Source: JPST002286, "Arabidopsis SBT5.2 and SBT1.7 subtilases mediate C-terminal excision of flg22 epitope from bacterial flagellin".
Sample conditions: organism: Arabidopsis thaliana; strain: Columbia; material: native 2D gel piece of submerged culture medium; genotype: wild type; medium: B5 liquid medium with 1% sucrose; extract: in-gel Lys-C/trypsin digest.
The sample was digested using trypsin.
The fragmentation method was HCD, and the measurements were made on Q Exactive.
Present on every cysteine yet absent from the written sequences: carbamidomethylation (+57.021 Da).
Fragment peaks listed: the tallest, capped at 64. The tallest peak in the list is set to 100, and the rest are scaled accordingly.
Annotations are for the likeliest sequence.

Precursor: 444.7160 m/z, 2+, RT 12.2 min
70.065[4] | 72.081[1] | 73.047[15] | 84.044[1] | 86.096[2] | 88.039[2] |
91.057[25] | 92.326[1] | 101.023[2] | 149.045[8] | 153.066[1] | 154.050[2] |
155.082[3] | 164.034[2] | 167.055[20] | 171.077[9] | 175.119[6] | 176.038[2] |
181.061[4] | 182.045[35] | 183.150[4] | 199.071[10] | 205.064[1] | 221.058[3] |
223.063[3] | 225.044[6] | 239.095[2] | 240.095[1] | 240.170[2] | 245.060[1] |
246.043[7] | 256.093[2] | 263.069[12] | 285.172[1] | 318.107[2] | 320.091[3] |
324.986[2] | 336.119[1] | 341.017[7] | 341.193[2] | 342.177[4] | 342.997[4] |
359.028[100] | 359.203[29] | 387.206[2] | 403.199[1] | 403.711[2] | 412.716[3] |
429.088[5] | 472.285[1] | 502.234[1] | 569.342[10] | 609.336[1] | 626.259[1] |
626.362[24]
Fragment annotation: 175.12 (y1 +R), 359.20 (y3 +PS), 472.29 (y4 +I), 569.34 (y5 +P), 285.17 (y5++), 626.36 (y6 +G), 387.21 (y7++ +M(ox)), 263.07 (b2 +DM(ox)), 320.09 (b3 +G), 341.19 (y3-H2O), 342.18 (y3-NH3), 609.34 (y6-NH3), 199.07 (b2-CH4SO), 245.06 (b2-H2O), 256.09 (b3-CH4SO), 88.04 (a1), 412.72 (precursor-CH4SO++), 70.07 (immonium P), 86.10 (immonium L/I)
Leading candidate: DM(ox)GPIPSR, 0.99
PTMs: oxidation on M2
Formula: C36H61N11O13S
Intensity explained: 29%
Neutral mass: 887.417 Da
Order not shown by the fragments: P6-S7